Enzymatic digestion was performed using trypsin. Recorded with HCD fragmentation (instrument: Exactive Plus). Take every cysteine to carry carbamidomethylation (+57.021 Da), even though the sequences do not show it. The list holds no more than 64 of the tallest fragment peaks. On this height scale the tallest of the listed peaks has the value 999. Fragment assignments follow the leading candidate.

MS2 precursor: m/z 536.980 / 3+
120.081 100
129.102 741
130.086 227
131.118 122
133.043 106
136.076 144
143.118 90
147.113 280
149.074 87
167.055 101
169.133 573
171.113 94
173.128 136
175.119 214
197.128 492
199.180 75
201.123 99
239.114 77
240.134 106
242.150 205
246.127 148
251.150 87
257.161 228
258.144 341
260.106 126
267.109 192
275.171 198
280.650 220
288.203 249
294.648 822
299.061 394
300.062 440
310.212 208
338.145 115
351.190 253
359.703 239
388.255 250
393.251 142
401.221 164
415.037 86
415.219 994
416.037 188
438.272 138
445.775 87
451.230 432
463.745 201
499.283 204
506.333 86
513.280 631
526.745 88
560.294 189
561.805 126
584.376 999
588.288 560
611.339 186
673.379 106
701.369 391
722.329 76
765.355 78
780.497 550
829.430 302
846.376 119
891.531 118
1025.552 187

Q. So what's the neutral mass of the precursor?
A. The m/z less the proton mass (1.00728), all multiplied by 3, is 1607.918 Da.

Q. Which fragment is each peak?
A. y1-H2O = 129.102; y1-NH3 = 130.086; y1 = 147.113; internal PV-CO = 169.133; internal PV = 197.128; a2 = 239.114; internal LQ = 242.150; internal LH = 251.150; y2-H2O = 257.161; y2-NH3 = 258.144; b2 = 267.109; y2 = 275.171; b5^2 = 294.648; internal PVI = 310.212; b3 = 338.145; b6^2 = 351.190; y3 = 388.255; internal PVPV = 393.251; b7^2 = 415.219; internal LQPV = 438.272; b4 = 451.230; b8^2 = 463.745; internal PVPVI = 506.333; b9^2 = 513.280; a5 = 560.294; b10^2 = 561.805; y5 = 584.376; b5 = 588.288; b11^2 = 611.339; a6 = 673.379; b6 = 701.369; y7 = 780.497; b7 = 829.430; y8-NH3 = 891.531; b9 = 1025.552

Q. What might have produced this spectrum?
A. HEALHLQPVPVIQK, high, 99%